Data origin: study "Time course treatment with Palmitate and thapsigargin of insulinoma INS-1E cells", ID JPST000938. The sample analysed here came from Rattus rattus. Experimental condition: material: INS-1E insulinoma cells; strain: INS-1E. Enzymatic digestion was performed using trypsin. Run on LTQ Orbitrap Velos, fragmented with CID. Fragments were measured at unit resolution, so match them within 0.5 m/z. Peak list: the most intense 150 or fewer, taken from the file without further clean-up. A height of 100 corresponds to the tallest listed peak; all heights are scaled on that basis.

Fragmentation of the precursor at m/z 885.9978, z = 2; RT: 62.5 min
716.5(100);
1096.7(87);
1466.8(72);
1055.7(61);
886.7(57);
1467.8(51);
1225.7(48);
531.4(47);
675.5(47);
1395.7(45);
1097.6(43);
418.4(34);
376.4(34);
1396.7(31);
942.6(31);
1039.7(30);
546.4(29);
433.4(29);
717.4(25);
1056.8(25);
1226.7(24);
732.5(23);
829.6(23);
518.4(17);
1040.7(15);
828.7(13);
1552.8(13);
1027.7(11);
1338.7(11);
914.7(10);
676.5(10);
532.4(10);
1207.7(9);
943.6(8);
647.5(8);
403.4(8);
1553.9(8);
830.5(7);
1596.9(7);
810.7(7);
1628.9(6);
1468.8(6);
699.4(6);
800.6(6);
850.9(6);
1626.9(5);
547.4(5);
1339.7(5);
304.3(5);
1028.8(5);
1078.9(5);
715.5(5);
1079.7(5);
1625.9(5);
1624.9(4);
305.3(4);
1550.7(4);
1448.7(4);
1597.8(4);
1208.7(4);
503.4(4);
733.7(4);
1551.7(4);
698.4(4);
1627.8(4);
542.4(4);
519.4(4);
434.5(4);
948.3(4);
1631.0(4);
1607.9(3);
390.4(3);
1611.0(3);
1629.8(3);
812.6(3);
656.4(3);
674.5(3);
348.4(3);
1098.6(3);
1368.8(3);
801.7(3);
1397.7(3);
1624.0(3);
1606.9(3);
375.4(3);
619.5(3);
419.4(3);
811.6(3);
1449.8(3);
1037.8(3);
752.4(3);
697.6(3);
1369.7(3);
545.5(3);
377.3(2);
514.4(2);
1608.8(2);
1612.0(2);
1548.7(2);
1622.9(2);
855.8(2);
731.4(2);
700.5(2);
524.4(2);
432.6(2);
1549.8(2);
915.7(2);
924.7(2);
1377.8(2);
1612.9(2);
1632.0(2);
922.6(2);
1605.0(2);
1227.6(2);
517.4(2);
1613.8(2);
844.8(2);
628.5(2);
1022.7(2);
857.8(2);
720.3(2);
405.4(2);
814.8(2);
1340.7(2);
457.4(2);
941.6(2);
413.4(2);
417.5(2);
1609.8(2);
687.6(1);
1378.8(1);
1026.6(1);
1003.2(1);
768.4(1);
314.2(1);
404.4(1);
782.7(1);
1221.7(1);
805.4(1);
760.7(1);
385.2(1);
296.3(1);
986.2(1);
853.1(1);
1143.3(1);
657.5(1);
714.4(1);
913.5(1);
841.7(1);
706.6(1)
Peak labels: {"304.3": "y2", "348.4": "a1", "376.4": "b1", "377.3": "b1 isotope", "403.4": "y3", "404.4": "y3 isotope", "433.4": "b2", "434.5": "b2 isotope", "514.4": "y4-H2O", "518.4": "a3", "532.4": "y4", "546.4": "b3", "547.4": "b3 isotope", "619.5": "y5", "647.5": "a4", "675.5": "b4", "676.5": "b4 isotope", "699.4": "y6-NH3", "700.5": "y6-NH3 isotope", "716.5": "y6", "717.4": "y6 isotope", "732.5": "b5", "733.7": "b5 isotope", "829.6": "b6 or y7", "914.7": "a7", "942.6": "y8", "943.6": "y8 isotope", "1027.7": "a8", "1037.8": "b8-H2O", "1039.7": "y9", "1040.7": "y9 isotope", "1055.7": "b8", "1056.8": "b8 isotope", "1096.7": "y10", "1097.6": "y10 isotope", "1207.7": "y11-H2O", "1225.7": "y11", "1226.7": "y11 isotope", "1338.7": "y12", "1339.7": "y12 isotope", "1368.8": "b11", "1369.7": "b11 isotope", "1395.7": "y13", "1396.7": "y13 isotope", "1596.9": "b13", "1597.8": "b13 isotope"}
Matches: {"[iTRAQ8plex]-AGIEGPLLPSEVER": 0.99}
Modified residues: an iTRAQ 8-plex tag on the N-terminus
Elemental formula: C71[13C]7H131N20[15N]O25
Theoretical neutral mass: 1769.9830 Da
Intensity explained: 62%
Bond coverage: 12 of 13
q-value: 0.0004
From protein: Protein SON (Son, F1MAQ7)
Residues: 1770-1783